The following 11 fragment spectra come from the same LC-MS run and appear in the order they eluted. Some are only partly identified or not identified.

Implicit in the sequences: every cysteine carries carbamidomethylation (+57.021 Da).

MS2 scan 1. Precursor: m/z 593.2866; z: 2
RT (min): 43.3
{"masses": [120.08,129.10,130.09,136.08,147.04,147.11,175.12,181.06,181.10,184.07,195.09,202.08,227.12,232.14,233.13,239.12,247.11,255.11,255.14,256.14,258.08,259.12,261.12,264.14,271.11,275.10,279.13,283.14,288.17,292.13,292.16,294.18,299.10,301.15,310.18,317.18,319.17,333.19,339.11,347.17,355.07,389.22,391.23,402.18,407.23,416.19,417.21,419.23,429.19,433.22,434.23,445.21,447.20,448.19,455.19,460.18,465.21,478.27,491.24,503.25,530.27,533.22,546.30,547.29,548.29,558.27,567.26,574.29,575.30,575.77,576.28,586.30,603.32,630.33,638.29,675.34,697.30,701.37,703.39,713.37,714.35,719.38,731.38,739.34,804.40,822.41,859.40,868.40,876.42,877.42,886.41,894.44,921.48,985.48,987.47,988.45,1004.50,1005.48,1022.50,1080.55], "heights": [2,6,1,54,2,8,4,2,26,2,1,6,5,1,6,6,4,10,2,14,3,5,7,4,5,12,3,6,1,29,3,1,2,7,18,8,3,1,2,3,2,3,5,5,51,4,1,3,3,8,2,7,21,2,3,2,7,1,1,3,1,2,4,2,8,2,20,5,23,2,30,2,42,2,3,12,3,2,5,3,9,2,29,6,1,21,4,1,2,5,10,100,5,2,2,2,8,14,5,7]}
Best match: YQYQGINSGR [99%]
Precursor error: +1.0 ppm; Measured neutral mass: 1184.559 Da; Residues the ladder does not order: none
Fragment annotation:
y8+ 894.44
Y immonium 136.08
y6+ 603.32
y7+ 731.38
b2+ 292.13
y9-NH3+ 1005.48
b2-NH3+ 275.10
y7-NH3+ 714.35
y9-H2O+ 1004.50
y4+ 433.22
int. NS 202.08
y8-NH3+ 877.42
y9+ 1022.50
y1+ 175.12
a2+ 264.14
y5+ 546.30
y4-NH3+ 416.19
y3+ 319.17
b3+ 455.19
y7-H2O+ 713.37
y6-NH3+ 586.30
int. NS-H2O 184.07
y8-H2O+ 876.42
y2+ 232.14

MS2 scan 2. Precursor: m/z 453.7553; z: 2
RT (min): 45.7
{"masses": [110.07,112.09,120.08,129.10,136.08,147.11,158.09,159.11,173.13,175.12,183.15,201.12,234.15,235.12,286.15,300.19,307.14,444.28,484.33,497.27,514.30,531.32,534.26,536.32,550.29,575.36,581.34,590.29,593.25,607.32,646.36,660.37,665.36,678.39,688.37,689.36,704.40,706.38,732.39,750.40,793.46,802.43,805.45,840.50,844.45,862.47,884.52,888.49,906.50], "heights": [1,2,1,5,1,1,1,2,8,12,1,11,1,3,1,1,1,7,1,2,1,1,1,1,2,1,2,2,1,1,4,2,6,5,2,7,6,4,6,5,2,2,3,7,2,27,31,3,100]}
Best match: TVVAPIER, carrying a sodium ion in place of a proton (+21.982 Da) at an undetermined site [90%]
Measured neutral mass: 905.496 Da
Fragment annotation:
precursor+ 906.50
y1+ 175.12
b2+ 201.12
a2+ 173.13
y6-NH3+ 689.36
a7+ 704.40
b7+ 732.39
y6+ 706.38
y7+ 805.45
y5-NH3+ 590.29
R-NH3 immonium 112.09
b3+ 300.19
y5+ 607.32
y1-NH3+ 158.09

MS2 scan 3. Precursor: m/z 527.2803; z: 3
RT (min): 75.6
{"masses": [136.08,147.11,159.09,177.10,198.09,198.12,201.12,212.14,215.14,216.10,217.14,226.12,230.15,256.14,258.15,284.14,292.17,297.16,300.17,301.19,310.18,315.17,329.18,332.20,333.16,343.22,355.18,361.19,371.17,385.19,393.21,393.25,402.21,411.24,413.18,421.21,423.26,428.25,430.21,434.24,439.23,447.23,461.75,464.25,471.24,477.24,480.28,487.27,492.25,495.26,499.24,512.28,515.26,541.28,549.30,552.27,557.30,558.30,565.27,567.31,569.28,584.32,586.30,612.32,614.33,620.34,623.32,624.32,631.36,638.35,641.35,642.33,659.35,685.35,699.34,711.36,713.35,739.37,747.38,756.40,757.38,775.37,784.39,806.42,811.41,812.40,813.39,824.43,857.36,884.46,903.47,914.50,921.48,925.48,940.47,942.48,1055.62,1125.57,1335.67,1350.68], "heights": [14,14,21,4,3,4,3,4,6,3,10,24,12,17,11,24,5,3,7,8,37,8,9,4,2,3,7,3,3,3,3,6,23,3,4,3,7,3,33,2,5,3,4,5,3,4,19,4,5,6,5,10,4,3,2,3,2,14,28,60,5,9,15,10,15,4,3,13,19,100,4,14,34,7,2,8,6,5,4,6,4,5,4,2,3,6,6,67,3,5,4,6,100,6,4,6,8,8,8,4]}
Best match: TKPQGFPWASGLYK [75%]
Measured neutral mass: 1578.819 Da
Fragment annotation:
y8+ 921.48
y6+ 638.35
y7+ 824.43
y5+ 567.31
y2+ 310.18
b6+ 659.35
int. PQGF 430.21
int. PQ 226.12
int. PW 284.14
W immonium 159.09
y4+ 480.28
a6+ 631.36
int. PW-CO 256.14
Y immonium 136.08
b6-NH3+ 642.33
y1+ 147.11
b2+ 230.15
int. SGL 258.15
int. PWASGL 612.32
b5+ 512.28
int. ASGL 329.18
y10+ 1125.57
int. PWA 355.18
y3+ 423.26
b5-NH3+ 495.26
b8+ 942.48
b7+ 756.40
int. PQGFPW 713.35
y2-H2O+ 292.17
b6-H2O+ 641.35
b2-H2O+ 212.14
y6-H2O+ 620.34
int. PQ-CO 198.12
y8-H2O+ 903.47
y12+ 1350.68
int. ASG 216.10
int. ASG-H2O 198.09
int. KPQG 411.24
y5-H2O+ 549.30
int. QGF 333.16
y7-H2O+ 806.42

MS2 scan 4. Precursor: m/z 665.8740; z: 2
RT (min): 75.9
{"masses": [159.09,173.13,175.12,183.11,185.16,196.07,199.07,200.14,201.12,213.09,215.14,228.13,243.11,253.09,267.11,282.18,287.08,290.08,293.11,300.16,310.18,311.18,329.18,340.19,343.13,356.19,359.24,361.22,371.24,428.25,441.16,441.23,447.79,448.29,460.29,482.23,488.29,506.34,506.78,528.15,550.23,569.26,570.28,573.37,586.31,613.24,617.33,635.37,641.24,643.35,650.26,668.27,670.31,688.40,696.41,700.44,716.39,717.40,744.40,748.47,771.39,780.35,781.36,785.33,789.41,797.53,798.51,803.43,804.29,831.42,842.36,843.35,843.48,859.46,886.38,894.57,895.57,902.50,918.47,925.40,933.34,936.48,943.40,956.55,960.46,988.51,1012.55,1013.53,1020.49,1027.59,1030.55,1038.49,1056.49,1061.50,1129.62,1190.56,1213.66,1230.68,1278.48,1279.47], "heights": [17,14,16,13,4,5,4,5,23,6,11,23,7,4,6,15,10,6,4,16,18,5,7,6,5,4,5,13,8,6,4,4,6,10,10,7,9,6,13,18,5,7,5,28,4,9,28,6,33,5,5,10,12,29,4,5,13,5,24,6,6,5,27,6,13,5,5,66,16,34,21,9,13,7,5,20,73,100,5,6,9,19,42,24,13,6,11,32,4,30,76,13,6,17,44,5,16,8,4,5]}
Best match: VTVQVDDIVSVR selected as M+1 [99%]
Measured neutral mass: 1329.733 Da (M+1 peak); Residues the ladder does not order: V1-T2, S10-V11
Fragment annotation:
y8+ 902.50
y9+ 1030.55
y7+ 803.43
y10+ 1129.62
y9-NH3+ 1013.53
y6+ 688.40
y5+ 573.37
b2+ 201.12
y1+ 175.12
b3-H2O+ 282.18
a2+ 173.13
b2-H2O+ 183.11
y3+ 361.22
y9-H2O++ 506.78
y9-H2O+ 1012.55
y4+ 460.29
int. TVQ 329.18
b4+ 428.25

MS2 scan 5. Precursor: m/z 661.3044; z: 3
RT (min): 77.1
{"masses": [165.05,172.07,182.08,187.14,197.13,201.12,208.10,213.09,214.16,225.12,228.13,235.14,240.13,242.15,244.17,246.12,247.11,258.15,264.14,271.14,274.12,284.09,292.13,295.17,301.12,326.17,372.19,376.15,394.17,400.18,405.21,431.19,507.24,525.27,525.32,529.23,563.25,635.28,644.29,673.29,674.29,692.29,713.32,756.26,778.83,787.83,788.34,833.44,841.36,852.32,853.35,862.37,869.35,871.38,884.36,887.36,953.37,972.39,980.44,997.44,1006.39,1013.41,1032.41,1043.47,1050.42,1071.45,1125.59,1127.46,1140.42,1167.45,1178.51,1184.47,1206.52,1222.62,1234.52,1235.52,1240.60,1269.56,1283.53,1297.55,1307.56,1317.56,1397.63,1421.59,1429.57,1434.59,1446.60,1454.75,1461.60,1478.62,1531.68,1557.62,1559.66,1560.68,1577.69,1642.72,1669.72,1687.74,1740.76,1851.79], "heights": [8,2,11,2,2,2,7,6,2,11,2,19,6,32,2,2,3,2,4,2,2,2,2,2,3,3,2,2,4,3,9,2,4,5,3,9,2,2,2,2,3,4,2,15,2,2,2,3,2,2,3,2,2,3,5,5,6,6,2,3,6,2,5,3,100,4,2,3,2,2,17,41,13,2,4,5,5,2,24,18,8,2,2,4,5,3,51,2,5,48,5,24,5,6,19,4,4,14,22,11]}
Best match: LQYVGNEKPTCYPDIY, carrying a sodium ion in place of a proton (+21.982 Da) at an undetermined site [90%]
Measured neutral mass: 1980.891 Da
Fragment annotation:
y8+ 1050.42
y12+ 1478.62
b2+ 242.15
y14+ 1740.76
y13+ 1577.69
y9+ 1178.51
int. PTCYPD(na) 756.26
b14+ 1687.74
y15-NH3+ 1851.79
b2-NH3+ 225.12
y1+ 182.08
y4+ 529.23
b3+ 405.21
y10+ 1307.56
y7+ 953.37
int. EK-H2O 240.13
y12-NH3+ 1461.60
y8-H2O+ 1032.41
b14-H2O+ 1669.72
y5+ 692.29
y11+ 1421.59
int. QY-CO 264.14
int. GNE 301.12
int. VGNE 400.18
int. QY 292.13
y6+ 852.32
y2+ 295.17
y14-NH3++ 862.37
int. NEK 372.19
int. VGN 271.14
int. GN 172.07
a2+ 214.16
int. EK 258.15

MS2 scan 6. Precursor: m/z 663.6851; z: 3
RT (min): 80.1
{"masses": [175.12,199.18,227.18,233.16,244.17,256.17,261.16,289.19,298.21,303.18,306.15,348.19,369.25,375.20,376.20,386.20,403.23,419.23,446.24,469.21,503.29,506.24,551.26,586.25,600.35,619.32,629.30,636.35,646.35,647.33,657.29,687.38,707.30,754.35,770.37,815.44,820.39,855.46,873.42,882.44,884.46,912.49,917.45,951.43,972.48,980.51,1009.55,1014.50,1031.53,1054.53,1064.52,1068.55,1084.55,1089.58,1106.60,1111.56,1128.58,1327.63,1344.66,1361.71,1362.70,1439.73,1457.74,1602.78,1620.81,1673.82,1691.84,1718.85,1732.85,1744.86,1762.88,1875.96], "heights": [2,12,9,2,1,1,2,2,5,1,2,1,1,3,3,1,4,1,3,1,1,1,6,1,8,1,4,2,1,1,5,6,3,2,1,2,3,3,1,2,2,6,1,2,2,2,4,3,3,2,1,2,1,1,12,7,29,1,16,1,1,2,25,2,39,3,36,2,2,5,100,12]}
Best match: LLAAYLSEPPPQSPTVAGR, carrying a sodium ion in place of a proton (+21.982 Da) at an undetermined site [90%]
Measured neutral mass: 1988.033 Da
Fragment annotation:
y17+ 1762.88
y15+ 1620.81
y16+ 1691.84
y14+ 1457.74
y13+ 1344.66
y11+ 1106.60
a2+ 199.18
y18+ 1875.96
b2+ 227.18
y6+ 600.35
y7+ 687.38
y9+ 912.49
y17-H2O+ 1744.86
b3+ 298.21
y10+ 1009.55
y16-H2O+ 1673.82
b9+ 980.51
y8+ 815.44
y1+ 175.12
y14-H2O+ 1439.73
int. AAY 306.15
y15-H2O+ 1602.78
y11-NH3+ 1089.58
int. LAA 256.17
int. LAAY 419.23
y5+ 503.29
y3+ 303.18
y13-NH3+ 1327.63
y17-NH3++ 873.42
b4+ 369.25
int. AYL 348.19

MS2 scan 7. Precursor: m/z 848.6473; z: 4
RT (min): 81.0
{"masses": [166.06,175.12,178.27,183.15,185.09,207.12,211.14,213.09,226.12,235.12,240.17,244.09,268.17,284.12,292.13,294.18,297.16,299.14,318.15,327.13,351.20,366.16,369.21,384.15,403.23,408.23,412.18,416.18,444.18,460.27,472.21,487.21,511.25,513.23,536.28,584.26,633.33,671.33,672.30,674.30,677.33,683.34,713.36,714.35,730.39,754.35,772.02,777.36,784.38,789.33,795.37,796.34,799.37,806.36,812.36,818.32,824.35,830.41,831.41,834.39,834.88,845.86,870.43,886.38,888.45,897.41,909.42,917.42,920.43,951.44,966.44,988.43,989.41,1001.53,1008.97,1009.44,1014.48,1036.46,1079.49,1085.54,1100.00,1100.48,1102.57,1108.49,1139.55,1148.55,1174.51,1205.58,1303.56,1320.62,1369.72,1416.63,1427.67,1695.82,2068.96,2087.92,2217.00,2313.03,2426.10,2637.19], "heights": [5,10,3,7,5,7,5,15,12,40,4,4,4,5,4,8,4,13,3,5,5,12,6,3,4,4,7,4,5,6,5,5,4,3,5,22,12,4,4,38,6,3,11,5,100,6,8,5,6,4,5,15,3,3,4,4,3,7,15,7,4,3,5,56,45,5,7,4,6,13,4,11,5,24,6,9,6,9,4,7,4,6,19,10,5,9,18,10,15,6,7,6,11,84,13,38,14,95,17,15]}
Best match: AVPHMFAPDIPQADVINHLECKPDTTHCR with a sodium ion in place of a proton (+21.982 Da); the site is not settled [90%]
Measured neutral mass: 3390.560 Da
Fragment annotation:
y19+ 2313.03
y7+ 886.38
y17+ 2087.92
y5+ 674.30
int. PHMFA 584.26
y9+ 1174.51
y20+ 2426.10
y10+ 1303.56
int. PHM 366.16
y18++ 1108.49
y1+ 175.12
y8+ 1014.48
y11+ 1416.63
y16++ 1008.97
y3+ 472.21
y12++ 777.36
int. HMFA 487.21
int. APD 284.12
y18-NH3++ 1100.00
int. PQA 297.16
b9+ 966.44
y6+ 789.33
b3+ 268.17
int. HMF 416.18
a3+ 240.17
int. PHMF 513.23
b6+ 683.34

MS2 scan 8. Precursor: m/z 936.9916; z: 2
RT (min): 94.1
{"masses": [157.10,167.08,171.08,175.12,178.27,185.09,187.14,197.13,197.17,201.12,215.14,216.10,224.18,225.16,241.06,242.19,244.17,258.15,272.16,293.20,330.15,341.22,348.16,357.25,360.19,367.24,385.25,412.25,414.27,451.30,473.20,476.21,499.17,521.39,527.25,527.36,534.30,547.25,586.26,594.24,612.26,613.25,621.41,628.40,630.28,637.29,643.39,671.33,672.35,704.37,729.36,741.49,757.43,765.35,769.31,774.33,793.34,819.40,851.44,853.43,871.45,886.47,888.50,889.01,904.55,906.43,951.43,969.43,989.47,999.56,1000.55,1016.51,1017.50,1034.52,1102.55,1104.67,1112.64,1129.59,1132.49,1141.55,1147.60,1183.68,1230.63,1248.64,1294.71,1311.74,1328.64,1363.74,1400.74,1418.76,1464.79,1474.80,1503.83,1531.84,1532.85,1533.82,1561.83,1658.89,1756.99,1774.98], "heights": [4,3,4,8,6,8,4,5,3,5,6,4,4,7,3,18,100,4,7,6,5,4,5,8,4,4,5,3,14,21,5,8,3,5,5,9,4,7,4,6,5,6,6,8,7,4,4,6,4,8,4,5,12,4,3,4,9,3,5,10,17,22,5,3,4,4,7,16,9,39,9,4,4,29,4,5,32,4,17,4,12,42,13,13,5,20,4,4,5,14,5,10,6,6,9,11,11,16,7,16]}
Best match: KLS(ph)TSGDSLYLTLGLPK [85%]; alternatively KLST(ph)SGDSLYLTLGLPK [5%]
The peaks do not settle the modification site.
Precursor error: +2.2 ppm; Measured neutral mass: 1871.969 Da; Residues the ladder does not order: K1-L2, S5-D7, S8-L9, P16-K17
Fragment annotation, assuming the first:
y2+ 244.17
b10-H3PO4+ 1034.52
b2+ 242.19
b10+ 1132.49
b9-H3PO4+ 871.45
b9+ 969.43
y4+ 414.27
b14-H3PO4+ 1418.76
b11-H3PO4+ 1147.60
y15-H3PO4+ 1533.82
y5+ 527.36
b15-H3PO4+ isotope 1532.85
y3+ 357.25
b9-H2O++ 476.21
y6+ 628.40
b2-NH3+ 225.16
int. TLG 272.16
b9-H2O+ 951.43
b15-H3PO4+ 1531.84
b7-H3PO4+ 671.33
y7+ 741.49
y10+ 1104.67
y14+ 1464.79
int. LTLG 385.25
y13+ 1363.74
b2-H2O+ 224.18
y8+ 904.55
b4-H3PO4+ 412.25
b7+ 769.31

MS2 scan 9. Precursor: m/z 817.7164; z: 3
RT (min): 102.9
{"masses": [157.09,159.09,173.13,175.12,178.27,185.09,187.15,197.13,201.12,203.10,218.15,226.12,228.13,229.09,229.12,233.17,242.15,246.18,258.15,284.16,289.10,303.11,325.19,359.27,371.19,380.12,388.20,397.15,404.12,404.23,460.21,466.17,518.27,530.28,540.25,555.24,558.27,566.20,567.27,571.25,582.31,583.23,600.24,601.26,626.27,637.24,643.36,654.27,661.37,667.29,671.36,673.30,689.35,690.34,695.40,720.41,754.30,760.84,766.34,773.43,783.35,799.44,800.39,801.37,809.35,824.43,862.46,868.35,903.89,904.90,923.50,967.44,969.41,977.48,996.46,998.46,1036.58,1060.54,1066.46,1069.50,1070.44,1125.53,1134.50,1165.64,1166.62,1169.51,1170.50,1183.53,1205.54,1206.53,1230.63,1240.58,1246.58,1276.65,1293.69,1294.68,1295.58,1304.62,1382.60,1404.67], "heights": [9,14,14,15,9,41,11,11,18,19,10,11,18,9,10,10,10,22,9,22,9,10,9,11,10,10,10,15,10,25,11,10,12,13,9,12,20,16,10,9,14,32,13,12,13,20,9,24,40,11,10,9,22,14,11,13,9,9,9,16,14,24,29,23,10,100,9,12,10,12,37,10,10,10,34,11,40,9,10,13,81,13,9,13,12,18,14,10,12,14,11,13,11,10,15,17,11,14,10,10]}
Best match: TTVETLCQDVVNNMYGGGMIVK, carrying a sodium ion in place of a proton (+21.982 Da) at an undetermined site [40%]
Measured neutral mass: 2450.127 Da
Fragment annotation:
y8+ 824.43
b9+ 1070.44
b2-H2O+ 185.09
y7+ 661.37
b3-H2O+ 284.16
y2+ 246.18
b2+ 203.10
b10+ 1169.51
y10+ 1069.50
y3+ 359.27
int. GGGM 303.11
b12+ 1382.60
y16++ 903.89
int. NMYG 466.17

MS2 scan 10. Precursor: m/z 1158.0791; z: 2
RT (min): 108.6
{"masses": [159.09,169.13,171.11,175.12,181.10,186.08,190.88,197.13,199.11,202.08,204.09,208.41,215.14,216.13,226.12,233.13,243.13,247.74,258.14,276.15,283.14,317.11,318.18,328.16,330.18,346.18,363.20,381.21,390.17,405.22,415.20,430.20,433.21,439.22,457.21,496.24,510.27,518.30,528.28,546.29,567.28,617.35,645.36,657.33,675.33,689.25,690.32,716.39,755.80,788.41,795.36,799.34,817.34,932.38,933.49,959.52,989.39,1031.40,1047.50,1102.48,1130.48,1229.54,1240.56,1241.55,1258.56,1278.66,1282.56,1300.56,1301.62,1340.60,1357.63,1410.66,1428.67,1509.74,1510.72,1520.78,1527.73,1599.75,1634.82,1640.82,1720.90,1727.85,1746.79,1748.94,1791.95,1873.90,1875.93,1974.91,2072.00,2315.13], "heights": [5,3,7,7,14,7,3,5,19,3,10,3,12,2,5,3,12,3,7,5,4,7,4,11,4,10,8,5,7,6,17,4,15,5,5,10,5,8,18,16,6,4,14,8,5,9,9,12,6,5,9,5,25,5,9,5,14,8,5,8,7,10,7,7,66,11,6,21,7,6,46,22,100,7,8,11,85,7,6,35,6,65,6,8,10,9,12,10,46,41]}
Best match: LEPTFSLVAVVGLGDNNAGYEK, carrying a sodium ion in place of a proton (+21.982 Da) at an undetermined site [90%]
Measured neutral mass: 2314.144 Da
Fragment annotation:
y14+ 1428.67
y15+ 1527.73
y12+ 1258.56
y17+ 1727.85
y13+ 1357.63
precursor+ 2315.13
y16+ 1640.82
y14-H2O+ 1410.66
int. PT 199.11
int. PTFSL 546.29
int. PTFS 433.21
int. PT-H2O 181.10
int. PTFSLV 645.36
y9+ 989.39
b2+ 243.13
a2+ 215.14
b15+ 1520.78
int. PTF-H2O 328.16
int. PTF 346.18
y4+ 496.24
y7+ 795.36
b6-H2O+ 657.33
y10+ 1102.48
y15-NH3+ 1510.72
int. VA 171.11
y12-H2O+ 1240.56
y15-H2O+ 1509.74
y12-NH3+ 1241.55
y2-H2O+ 258.14
b16+ 1634.82
y13-NH3+ 1340.60
y5+ 567.28
y3+ 439.22
y2+ 276.15
y8+ 932.38
b7+ 788.41
b6+ 675.33

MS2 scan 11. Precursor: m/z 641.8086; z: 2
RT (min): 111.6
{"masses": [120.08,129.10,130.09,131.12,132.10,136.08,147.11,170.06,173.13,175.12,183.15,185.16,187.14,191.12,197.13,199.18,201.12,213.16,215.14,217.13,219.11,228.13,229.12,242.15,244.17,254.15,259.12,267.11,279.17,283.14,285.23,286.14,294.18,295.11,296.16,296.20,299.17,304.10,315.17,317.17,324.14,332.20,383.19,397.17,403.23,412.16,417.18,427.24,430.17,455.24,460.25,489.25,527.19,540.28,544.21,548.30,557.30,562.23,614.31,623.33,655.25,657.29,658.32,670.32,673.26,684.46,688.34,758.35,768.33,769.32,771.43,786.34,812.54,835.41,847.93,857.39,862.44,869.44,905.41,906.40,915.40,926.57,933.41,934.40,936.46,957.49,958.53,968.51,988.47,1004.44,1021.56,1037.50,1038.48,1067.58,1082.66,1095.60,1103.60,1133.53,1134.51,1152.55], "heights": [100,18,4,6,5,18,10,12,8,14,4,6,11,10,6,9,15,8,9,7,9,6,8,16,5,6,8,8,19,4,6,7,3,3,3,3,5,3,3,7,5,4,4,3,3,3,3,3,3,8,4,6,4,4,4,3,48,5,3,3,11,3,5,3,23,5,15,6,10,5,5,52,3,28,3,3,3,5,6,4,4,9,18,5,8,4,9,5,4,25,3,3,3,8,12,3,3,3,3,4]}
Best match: EHYDQLFAFL [99%]
Precursor error: -0.3 ppm; Measured neutral mass: 1281.603 Da; Residues the ladder does not order: E1-H2, D4-Q5
Fragment annotation:
F immonium 120.08
b6+ 786.34
b8+ 1004.44
b5+ 673.26
y2+ 279.17
Y immonium 136.08
b7+ 933.41
b5-H2O+ 655.25
b6-H2O+ 768.33
b2+ 267.11
b6-NH3+ 769.32
y1+ 132.10
int. HYDQ 544.21
b7-H2O+ 915.40
int. QLFA 460.25
b4-H2O+ 527.19
y3-H2O+ 332.20
b9-NH3+ 1134.51
b3+ 430.17
b3-H2O+ 412.16

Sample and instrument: Experimental condition: organism: Cuerna striata; material: spermatostyles (pooled from several males); extract: SDS-PAGE gel slice, in-gel tryptic digest; fraction: gel slice 4. Proteins were cut into peptides with trypsin. The peptides were measured on Orbitrap Fusion Lumos.